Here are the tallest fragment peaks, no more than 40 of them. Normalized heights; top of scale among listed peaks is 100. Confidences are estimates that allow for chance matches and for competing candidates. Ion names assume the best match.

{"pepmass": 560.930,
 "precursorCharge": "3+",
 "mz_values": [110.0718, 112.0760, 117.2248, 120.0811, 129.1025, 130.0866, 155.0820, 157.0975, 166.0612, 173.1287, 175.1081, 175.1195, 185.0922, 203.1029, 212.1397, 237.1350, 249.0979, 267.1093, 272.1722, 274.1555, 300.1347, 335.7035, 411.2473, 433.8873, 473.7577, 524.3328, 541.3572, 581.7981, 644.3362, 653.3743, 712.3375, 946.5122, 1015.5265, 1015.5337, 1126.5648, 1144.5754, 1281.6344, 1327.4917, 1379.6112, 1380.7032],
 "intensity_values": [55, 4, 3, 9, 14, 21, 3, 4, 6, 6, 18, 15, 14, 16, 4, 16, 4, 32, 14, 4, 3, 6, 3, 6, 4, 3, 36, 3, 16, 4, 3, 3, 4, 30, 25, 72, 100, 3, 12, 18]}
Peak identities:
m/z 175.1195: y1 +R
m/z 272.1722: y2 +P
m/z 541.3572: y4 +IR
m/z 335.7035: y5 2+ +E
m/z 946.5122: y7 +FE
m/z 473.7577: y7 2+
m/z 1379.6112: y10 +HES[Phospho]
m/z 203.1029: b2 +TT
m/z 411.2473: y3-NH3
m/z 524.3328: y4-NH3
m/z 653.3743: y5-NH3
m/z 1015.5337: y8-H3PO4
m/z 1144.5754: y9-H3PO4
m/z 1281.6344: y10-H3PO4
m/z 1380.7032: y11-H3PO4
m/z 185.0922: b2-H2O
m/z 175.1081: a2
m/z 237.1350: int(VH)
m/z 249.0979: int(HE-H2O)
m/z 267.1093: int(HE)
m/z 110.0718: imm. H
m/z 120.0811: imm. F
Leading candidate: TTVHES[Phospho]FEEIRPR
Conf.: 0.98
Molecular formula: C69H110N21O26P
Explained intensity: 79%
Cleavages seen: 7 of 12
Source protein: SCP domain-containing protein (A0A913XJ03)
Organism: Exaiptasia diaphana
Neutral mass: 1679.768 Da
Residues the ladder does not order: H4-S6, F7-E8, I10-R11

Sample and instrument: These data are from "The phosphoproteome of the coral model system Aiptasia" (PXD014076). The sample was sourced from Exaiptasia diaphana. Conditions of this sample: material: whole anemones; extract: TiO2 phosphopeptide enrichment after high pH fractionation. The digest was prepared with trypsin. Fragment peaks have been charge-reduced to 1+ wherever their charge could be determined.